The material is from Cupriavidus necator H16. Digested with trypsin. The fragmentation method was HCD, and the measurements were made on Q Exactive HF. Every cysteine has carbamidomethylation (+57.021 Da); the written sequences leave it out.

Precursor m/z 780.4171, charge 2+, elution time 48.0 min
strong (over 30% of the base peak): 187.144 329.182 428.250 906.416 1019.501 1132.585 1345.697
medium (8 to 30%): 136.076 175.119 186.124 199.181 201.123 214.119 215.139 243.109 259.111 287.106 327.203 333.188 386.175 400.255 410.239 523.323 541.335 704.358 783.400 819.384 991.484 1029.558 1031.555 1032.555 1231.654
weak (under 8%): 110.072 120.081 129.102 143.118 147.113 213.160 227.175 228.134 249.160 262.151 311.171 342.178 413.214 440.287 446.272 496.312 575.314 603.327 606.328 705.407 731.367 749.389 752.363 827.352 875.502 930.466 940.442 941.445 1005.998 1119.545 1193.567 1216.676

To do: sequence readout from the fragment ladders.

The precursor, m/z 780.4171 with charge state 2+, has neutral mass 1558.820 Da.

With water plus a proton (19.018) as the starting point, the y ladder from the C-terminus reads:
y1 175.119: +156.101 = R
y2 262.151: +87.032 = S
y3 333.188: +71.037 = A
y4 446.272: +113.084 = L/I
y5 575.314: +129.042 = E
y6 704.358: +129.044 = E
y7 819.384: +115.026 = D
y8 906.416: +87.032 = S
y9 1019.501: +113.085 = L/I
y10 1132.585: +113.084 = L/I
y11 1231.654: +99.069 = V
y12 1345.697: +114.043 = N
Gap between the last y ion and the whole peptide (MH+): 214.13 = perhaps L/I + T (order unknown)

Here is the b series, read from the N-terminus and starting from a proton (1.007):
b2 215.139: +214.132 = perhaps L/I + T (order unknown)
b3 329.182: +114.043 = N
b4 428.250: +99.068 = V
b5 541.335: +113.085 = L/I

These singly charged ions give only part of the sequence: (214.132 Da)NVLLSDEELASR. Read L as L or I.

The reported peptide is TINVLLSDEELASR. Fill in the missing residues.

214.132: TI, 214.132 by calculation
Whole peptide: calculated 1558.820 Da, measured 1558.820.

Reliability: near certain
Matched peaks: {"175.119": "y1", "262.151": "y2", "333.188": "y3", "446.272": "y4", "575.314": "y5", "704.358": "y6", "819.384": "y7", "906.416": "y8", "1019.501": "y9", "1132.585": "y10", "1231.654": "y11", "1345.697": "y12", "215.139": "b2", "329.182": "b3", "428.250": "b4", "541.335": "b5", "311.171": "b3-H2O", "410.239": "b4-H2O", "523.323": "b5-H2O", "187.144": "a2", "400.255": "a4", "186.124": "int. NV-CO", "199.181": "int. LL-CO", "201.123": "int. LS", "213.160": "int. VL", "214.119": "int. NV", "227.175": "int. LL", "228.134": "int. IN", "327.203": "int. INV", "440.287": "int. INVL"}